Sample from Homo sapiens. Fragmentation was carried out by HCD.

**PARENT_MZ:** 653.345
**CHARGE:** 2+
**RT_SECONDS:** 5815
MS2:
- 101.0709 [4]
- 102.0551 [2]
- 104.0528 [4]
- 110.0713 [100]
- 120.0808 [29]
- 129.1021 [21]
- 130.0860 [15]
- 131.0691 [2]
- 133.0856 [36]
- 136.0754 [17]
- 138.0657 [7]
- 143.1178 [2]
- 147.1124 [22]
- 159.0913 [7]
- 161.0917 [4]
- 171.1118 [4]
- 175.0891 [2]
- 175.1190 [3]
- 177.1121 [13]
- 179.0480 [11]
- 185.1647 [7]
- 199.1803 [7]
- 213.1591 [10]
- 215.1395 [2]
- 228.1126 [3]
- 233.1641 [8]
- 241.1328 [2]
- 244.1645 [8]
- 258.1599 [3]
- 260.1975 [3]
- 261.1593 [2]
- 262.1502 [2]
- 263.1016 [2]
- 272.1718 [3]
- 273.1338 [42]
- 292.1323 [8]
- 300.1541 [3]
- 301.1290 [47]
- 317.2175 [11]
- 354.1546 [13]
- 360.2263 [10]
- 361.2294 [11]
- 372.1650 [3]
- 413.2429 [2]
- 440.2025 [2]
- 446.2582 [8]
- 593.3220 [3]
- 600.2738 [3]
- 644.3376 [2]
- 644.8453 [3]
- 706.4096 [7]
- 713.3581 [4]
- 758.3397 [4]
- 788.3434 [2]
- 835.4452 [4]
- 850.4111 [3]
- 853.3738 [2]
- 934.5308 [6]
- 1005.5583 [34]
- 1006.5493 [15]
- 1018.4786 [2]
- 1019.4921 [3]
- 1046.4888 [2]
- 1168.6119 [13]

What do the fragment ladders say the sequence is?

Precursor record: m/z 653.345 | charge 2+ | neutral mass 1304.675 Da.

Beginning at water plus a proton (19.018), read the y ions from the C-terminus:
y1 147.1124: +128.0946 = K
y2 260.1975: +113.0851 = L/I
y3 317.2175: +57.0200 = G
y4 446.2582: +129.0407 = E
y5 593.3220: +147.0638 = F
y6 706.4096: +113.0876 = L/I
y7 835.4452: +129.0356 = E
y8 934.5308: +99.0856 = V
y9 1005.5583: +71.0275 = A
y10 1168.6119: +163.0536 = Y
Interval from the last y ion to the full peptide (MH+): 137.07 = H

Reading from the N-terminal end, the b series starts at a proton (1.007):
b2 301.1290: +300.1217 = perhaps H + Y, or N + W (order unknown)
b3 372.1650: +71.0360 = A
b5 600.2738: +228.1088 = perhaps D + L/I, or E + V, or M + P (order unknown)
b6 713.3581: +113.0843 = L/I
b 1046.4888: +333.1307 = perhaps F + W, or M(+15.99) + W (order unknown)
How far from the last b ion to MH+ minus water? 241.18 = perhaps K + L/I (order unknown)

This spectrum was matched to HYAVELFEGLK, which has a computed mass of 1304.676 Da. The masses do not tell L from I, so that choice is not read from the ladders.

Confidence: 99%
Peak annotations: 147.1124: y1+ | 260.1975: y2+ | 317.2175: y3+ | 446.2582: y4+ | 593.3220: y5+ | 706.4096: y6+ | 835.4452: y7+ | 934.5308: y8+ | 1005.5583: y9+ | 1168.6119: y10+ | 301.1290: b2+ | 372.1650: b3+ | 600.2738: b5+ | 713.3581: b6+ | 1046.4888: b9+ | 129.1021: y1-H2O+ | 130.0860: y1-NH3+ | 354.1546: b3-H2O+ | 273.1338: a2+ | 644.3376: precursor-H2O++ | 143.1178: AV-CO internal | 171.1118: AV internal | 233.1641: LF-CO internal | 261.1593: LF internal | 300.1541: AVE internal | 102.0551: imm E | 110.0713: imm H | 120.0808: imm F | 136.0754: imm Y | 644.8453: precursor-H2O++ isotope